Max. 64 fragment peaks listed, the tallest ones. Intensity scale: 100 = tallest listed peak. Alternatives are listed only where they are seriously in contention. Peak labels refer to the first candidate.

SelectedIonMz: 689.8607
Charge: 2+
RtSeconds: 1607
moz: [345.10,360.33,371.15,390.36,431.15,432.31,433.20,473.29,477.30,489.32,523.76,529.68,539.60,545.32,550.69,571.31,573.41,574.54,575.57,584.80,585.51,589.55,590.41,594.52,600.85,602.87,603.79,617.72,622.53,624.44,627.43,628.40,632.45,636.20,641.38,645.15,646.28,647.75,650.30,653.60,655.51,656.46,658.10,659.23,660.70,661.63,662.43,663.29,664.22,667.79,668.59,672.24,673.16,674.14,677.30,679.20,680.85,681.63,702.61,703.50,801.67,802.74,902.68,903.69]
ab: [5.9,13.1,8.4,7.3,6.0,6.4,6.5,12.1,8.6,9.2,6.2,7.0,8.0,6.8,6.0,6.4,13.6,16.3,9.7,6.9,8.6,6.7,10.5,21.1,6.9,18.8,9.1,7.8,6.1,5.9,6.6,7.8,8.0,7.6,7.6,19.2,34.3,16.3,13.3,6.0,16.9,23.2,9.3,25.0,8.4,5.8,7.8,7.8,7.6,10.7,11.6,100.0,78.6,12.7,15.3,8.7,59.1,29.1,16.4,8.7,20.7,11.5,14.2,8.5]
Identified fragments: y3 at 360.33, y4 at 473.29, b5 at 477.30, y5 at 574.54, y12 2+ at 646.28, b7 at 677.30, prec-H2O 2+ at 680.85, y6 at 702.61, y6 M+1 at 703.50, y7 at 801.67, y7 M+1 at 802.74, y8 at 902.68, y8 M+1 at 903.69
Sequences that fit:
1. SSSNTTVQTINVK 99%
Error: -2.3 ppm
Bond coverage: 7 of 12
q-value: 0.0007
Source protein: Xylan 1,4-beta-xylosidase (SAMN02745229_03693, A0A1M6EAK6)
Protein's organism: Butyrivibrio fibrisolvens
Precursor neutral mass: 1377.707 Da
Residues whose order the peaks leave open: S2-T5, N11-K13

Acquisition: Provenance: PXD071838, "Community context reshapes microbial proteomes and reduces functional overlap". Digestion protease: trypsin. Fragmentation: CID. Low-resolution MS/MS; allow 0.5 m/z on fragment masses.